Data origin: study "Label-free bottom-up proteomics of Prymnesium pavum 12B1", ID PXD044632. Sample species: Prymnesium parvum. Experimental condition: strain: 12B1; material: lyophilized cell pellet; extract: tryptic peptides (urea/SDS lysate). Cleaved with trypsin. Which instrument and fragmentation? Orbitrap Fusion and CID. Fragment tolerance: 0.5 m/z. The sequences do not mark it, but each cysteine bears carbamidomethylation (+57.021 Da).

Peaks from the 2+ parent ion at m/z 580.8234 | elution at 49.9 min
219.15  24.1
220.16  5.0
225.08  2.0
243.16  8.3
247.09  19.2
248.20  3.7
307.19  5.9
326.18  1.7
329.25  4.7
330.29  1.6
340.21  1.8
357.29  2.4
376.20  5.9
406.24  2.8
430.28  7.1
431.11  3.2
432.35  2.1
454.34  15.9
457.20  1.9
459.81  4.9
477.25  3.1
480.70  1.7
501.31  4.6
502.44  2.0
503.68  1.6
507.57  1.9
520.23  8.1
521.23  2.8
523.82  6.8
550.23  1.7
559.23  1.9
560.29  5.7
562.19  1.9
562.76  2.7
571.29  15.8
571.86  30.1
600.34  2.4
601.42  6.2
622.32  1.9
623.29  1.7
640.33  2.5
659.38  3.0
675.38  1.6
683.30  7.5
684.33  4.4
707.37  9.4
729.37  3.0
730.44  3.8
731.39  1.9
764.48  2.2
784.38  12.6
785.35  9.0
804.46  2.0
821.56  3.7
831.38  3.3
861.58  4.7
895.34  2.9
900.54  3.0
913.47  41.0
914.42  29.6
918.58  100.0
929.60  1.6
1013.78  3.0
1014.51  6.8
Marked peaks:
225.08,b3-H2O
243.16,b3
357.29,y3
454.34,y4
459.81,y8 2+
523.82,y9 2+
560.29,b6
571.86,precursor-H2O 2+
601.42,y5
707.37,b7
764.48,y6
821.56,y7
900.54,y8-H2O
918.58,y8
1014.51,b10
Rank 1: GGKPGYFPPLK (99%)
Mods: none; Calculated mass: 1159.6390 Da; Error: -5.8 ppm; Matched intensity: 42%; Bond coverage: 8 of 10; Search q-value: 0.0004; From protein: Chloroplast light harvesting protein (AB1Y20_022771, A0AB34JK05); Protein positions: 157-167; Organism: Prymnesium parvum; Observed mass: 1159.632 Da